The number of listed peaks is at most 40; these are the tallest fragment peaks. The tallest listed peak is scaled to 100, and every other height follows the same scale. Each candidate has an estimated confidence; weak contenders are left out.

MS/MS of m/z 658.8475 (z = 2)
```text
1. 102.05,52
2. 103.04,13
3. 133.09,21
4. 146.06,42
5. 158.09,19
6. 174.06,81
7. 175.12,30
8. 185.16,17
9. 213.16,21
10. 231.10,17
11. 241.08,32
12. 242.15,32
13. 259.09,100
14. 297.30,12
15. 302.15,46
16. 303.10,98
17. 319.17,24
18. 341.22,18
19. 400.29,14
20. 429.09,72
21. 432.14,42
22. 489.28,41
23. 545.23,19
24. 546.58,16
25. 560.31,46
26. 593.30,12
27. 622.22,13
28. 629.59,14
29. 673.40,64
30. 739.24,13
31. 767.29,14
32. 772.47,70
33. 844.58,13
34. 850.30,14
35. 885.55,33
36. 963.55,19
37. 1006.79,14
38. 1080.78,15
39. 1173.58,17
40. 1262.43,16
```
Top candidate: [Acetyl]-MEEIVIAGISGR - high
PTMs: acetylation on the N-terminus; Formula: C56H97N15O19S; Error: -0.1 ppm; Explained intensity: 75%; Bonds covered: 9 of 11; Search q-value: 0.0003; Observed mass: 1315.680 Da; Residues the ladder does not order: G8-I9, S10-G11
Assigned peaks:
175.12 → y1
319.17 → y3
489.28 → y5
560.31 → y6
673.40 → y7
772.47 → y8
885.55 → y9
174.06 → b1
303.10 → b2
432.14 → b3
545.23 → b4
158.09 → y1-NH3
302.15 → y3-NH3
146.06 → a1
185.16 → internal IV-CO
213.16 → internal IV
231.10 → internal EE-CO
241.08 → internal EE-H2O
242.15 → internal IAG
259.09 → internal EE
341.22 → internal VIAG
102.05 → E immonium

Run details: The specimen is from Cyprinodon variegatus. Digestion: trypsin. Run on LTQ Orbitrap Elite.